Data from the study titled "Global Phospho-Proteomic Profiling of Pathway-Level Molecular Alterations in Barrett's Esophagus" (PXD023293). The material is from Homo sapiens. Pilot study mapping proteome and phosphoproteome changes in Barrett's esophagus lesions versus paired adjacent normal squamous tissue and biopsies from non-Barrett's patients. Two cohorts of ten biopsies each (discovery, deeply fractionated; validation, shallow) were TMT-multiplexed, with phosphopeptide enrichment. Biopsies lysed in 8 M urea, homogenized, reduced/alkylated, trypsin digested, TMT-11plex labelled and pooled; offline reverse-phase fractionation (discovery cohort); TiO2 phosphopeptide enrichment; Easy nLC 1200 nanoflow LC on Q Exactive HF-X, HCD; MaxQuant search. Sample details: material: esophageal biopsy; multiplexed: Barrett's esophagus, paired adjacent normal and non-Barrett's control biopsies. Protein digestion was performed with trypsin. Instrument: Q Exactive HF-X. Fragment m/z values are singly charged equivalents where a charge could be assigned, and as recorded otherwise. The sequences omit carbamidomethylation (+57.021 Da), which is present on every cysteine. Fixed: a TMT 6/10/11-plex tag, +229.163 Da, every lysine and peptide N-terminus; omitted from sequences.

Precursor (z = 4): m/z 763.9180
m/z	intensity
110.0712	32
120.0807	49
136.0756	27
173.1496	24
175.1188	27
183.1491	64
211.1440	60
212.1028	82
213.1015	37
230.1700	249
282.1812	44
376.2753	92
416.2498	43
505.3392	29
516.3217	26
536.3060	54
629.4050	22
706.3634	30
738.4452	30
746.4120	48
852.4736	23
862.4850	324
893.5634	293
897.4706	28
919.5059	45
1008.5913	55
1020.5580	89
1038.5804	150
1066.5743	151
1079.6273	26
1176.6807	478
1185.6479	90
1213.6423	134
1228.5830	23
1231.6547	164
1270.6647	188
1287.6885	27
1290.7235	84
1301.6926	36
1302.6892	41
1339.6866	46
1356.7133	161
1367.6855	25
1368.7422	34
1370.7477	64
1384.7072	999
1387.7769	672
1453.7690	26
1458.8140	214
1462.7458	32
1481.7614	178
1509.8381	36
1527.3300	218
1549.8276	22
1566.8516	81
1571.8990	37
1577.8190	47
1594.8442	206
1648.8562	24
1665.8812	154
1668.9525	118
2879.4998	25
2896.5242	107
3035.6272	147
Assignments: 120.0807 = imm F, 183.1491 = internal PL-28, 211.1440 = internal PL, 212.1028 = internal NP, 230.1700 = cleaved tag, 282.1812 = internal PLA, 376.2753 = y1, 536.3060 = y2, 852.4736 = internal PNPADK, 862.4850 = b3, 893.5634 = y3, 919.5059 = b4, 1008.5913 = y4, 1038.5804 = a5, 1066.5743 = b5, 1079.6273 = y5, 1176.6807 = y6, 1185.6479 = a6, 1213.6423 = b6, 1270.6647 = b7, 1290.7235 = y7, 1356.7133 = a8, 1367.6855 = b8-17, 1370.7477 = y8-17, 1384.7072 = b8, 1387.7769 = y8, 1453.7690 = a9, 1458.8140 = y9, 1481.7614 = b9, 1566.8516 = a10, 1571.8990 = y10, 1577.8190 = b10-17, 1594.8442 = b10, 1648.8562 = b11-17, 1665.8812 = b11, 1668.9525 = y11
Peptide candidates:
* CKDGFFGNPLAPNPADKCK 99%
Formula: C125[13C]16H222N30[15N]4O36S2
Explained intensity: 80%
Protein match: Laminin subunit gamma-1 (LAMC1, P11047)
Protein positions: 864-882
Protein's organism: Homo sapiens
Observed mass: 3051.643 Da